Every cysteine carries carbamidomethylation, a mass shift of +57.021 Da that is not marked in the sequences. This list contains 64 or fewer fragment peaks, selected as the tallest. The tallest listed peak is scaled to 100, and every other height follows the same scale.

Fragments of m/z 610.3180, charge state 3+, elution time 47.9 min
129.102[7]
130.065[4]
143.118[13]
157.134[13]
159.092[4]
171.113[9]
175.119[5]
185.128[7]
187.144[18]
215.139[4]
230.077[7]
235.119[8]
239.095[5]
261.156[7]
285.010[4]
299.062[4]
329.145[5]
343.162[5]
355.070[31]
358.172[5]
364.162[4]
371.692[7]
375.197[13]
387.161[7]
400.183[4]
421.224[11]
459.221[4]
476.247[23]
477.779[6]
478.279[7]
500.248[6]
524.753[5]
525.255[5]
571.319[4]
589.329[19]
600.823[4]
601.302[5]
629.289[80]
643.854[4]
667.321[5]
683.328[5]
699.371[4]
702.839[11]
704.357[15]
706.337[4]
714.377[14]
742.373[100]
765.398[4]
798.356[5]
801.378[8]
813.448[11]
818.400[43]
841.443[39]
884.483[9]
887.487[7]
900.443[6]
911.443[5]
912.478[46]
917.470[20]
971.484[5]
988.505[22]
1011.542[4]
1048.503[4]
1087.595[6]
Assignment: RDDLEIVAVNDLTNNK 99%
PTMs: none; Chemical formula: C76H129N23O29; Cleavages seen: 12 of 15; Taxon: Frankia alni; Observed mass: 1827.932 Da; Order not fixed by the main ion series: R1-D3, N15-K16
Ion assignments:
129.102[7] y1-H2O
130.065[4] none
143.118[13] int. VA-CO
157.134[13] none
159.092[4] none
171.113[9] int. VA
175.119[5] none
185.128[7] none
187.144[18] int. LT-CO
215.139[4] int. LT
230.077[7] int. ND
235.119[8] none
239.095[5] none
261.156[7] y2
285.010[4] none
299.062[4] none
329.145[5] int. VND
343.162[5] int. NDL
355.070[31] none
358.172[5] y3-NH3
364.162[4] none
371.692[7] b6(2+)
375.197[13] y3
387.161[7] b3
400.183[4] int. AVND
421.224[11] b7(2+)
459.221[4] y4-NH3
476.247[23] y4
477.779[6] none
478.279[7] none
500.248[6] b4
524.753[5] none
525.255[5] none
571.319[4] y5-H2O
589.329[19] y5
600.823[4] none
601.302[5] none
629.289[80] b5
643.854[4] none
667.321[5] none
683.328[5] none
699.371[4] none
702.839[11] none
704.357[15] y6
706.337[4] none
714.377[14] a6
742.373[100] b6
765.398[4] none
798.356[5] none
801.378[8] y7-NH3
813.448[11] a7
818.400[43] y7
841.443[39] b7
884.483[9] a8
887.487[7] none
900.443[6] y8-NH3
911.443[5] none
912.478[46] b8
917.470[20] y8
971.484[5] y9-NH3
988.505[22] y9
1011.542[4] b9
1048.503[4] none
1087.595[6] none

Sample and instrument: Sampled organism(s): Frankia alni ACN14a. The sample: strain: ACN14a. enzyme=trypsin. The instrument in this experiment was Q Exactive.